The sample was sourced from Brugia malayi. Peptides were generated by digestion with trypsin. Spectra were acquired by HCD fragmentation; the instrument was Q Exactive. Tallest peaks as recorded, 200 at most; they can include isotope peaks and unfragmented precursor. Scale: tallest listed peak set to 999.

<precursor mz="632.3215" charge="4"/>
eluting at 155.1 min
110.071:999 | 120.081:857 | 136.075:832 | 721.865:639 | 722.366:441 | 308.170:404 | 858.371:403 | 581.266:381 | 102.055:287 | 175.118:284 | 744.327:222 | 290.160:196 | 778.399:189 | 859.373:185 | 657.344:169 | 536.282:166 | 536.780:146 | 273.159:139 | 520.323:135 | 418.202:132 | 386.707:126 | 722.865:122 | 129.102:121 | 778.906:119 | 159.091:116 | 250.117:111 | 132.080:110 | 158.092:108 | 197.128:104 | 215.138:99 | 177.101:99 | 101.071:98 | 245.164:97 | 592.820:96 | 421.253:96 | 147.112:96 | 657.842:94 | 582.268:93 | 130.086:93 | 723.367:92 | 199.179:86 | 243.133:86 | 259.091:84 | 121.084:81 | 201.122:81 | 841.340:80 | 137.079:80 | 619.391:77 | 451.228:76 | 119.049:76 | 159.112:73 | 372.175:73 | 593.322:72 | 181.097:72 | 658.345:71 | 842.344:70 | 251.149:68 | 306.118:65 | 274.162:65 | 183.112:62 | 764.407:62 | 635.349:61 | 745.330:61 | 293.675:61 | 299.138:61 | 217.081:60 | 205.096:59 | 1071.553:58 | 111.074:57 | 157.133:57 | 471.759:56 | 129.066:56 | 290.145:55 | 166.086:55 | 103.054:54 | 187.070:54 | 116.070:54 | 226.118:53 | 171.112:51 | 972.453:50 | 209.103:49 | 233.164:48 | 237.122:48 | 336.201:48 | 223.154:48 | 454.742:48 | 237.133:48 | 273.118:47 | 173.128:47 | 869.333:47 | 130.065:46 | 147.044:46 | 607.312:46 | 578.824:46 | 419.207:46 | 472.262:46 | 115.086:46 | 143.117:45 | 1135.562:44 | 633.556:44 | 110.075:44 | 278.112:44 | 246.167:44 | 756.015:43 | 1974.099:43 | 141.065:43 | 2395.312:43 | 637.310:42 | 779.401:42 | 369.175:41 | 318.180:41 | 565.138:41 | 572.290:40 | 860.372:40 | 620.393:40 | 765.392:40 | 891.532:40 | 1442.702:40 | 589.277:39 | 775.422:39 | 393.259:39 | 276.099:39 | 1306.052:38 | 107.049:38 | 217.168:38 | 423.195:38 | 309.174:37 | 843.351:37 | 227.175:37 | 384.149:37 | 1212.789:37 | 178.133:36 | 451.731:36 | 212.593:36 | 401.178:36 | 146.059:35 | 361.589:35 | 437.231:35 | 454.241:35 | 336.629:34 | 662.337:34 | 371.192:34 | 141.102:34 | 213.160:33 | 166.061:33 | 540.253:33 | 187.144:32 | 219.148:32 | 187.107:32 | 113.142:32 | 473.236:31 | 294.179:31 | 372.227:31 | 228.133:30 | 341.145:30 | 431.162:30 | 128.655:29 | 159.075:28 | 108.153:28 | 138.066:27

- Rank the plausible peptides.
  GLHIVVHADELEELINYYQDR, firm, 99%

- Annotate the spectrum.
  [(110.071, "Imm-H"), (136.075, "Imm-Y"), (721.865, "b13(2+)"), (722.366, "b13(2+) iso1"), (308.170, "b3"), (858.371, "y6"), (581.266, "y4"), (102.055, "Imm-E"), (175.118, "y1"), (744.327, "y5"), (290.160, "b3-18"), (778.399, "b14(2+)"), (859.373, "y6 iso1"), (657.344, "b12(2+)"), (536.282, "b10(2+)"), (536.780, "b10(2+) iso1"), (520.323, "b5"), (418.202, "y3"), (722.865, "b13(2+) iso2"), (778.906, "b14(2+) iso1"), (250.117, "int(NY-28)"), (158.092, "y1-17"), (215.138, "int(EL-28)"), (101.071, "Imm-Q"), (592.820, "b11(2+)"), (421.253, "b4"), (657.842, "b12(2+) iso1"), (582.268, "y4 iso1"), (723.367, "b13(2+) iso3"), (199.179, "int(LI-28)"), (243.133, "int(EL)"), (259.091, "int(EE)"), (841.340, "y6-17"), (137.079, "Imm-Y iso1"), (619.391, "b6"), (372.175, "int(ELE)"), (593.322, "b11(2+) iso1"), (658.345, "b12(2+) iso2"), (842.344, "y6-17 iso1"), (251.149, "int(LH)"), (745.330, "y5 iso1"), (1071.553, "b10"), (111.074, "Imm-H iso1"), (471.759, "b9(2+)"), (290.145, "y2"), (187.070, "int(AD)"), (171.112, "b2"), (209.103, "int(HA)"), (336.201, "int(VVH)"), (223.154, "int(LH-28)"), (237.133, "int(VH)"), (273.118, "y2-17"), (419.207, "y3 iso1"), (472.262, "b9(2+) iso1"), (143.117, "a2"), (278.112, "int(NY)"), (860.372, "y6 iso2"), (620.393, "b6 iso1"), (393.259, "a4"), (423.195, "int(VHAD)"), (309.174, "b3 iso1"), (843.351, "y6-17 iso2"), (227.175, "int(LI)"), (401.178, "y3-17"), (213.160, "int(IV)"), (228.133, "int(IN)"), (159.075, "int(AD-28)")]

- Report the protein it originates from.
  Clathrin heavy chain (bma-chc-1, A0A0H5SLM6), residues 1275 to 1295.

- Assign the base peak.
  mz=110.071; ion=Imm-H; description=the immonium ion of histidine

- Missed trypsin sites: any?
  No missed cleavages.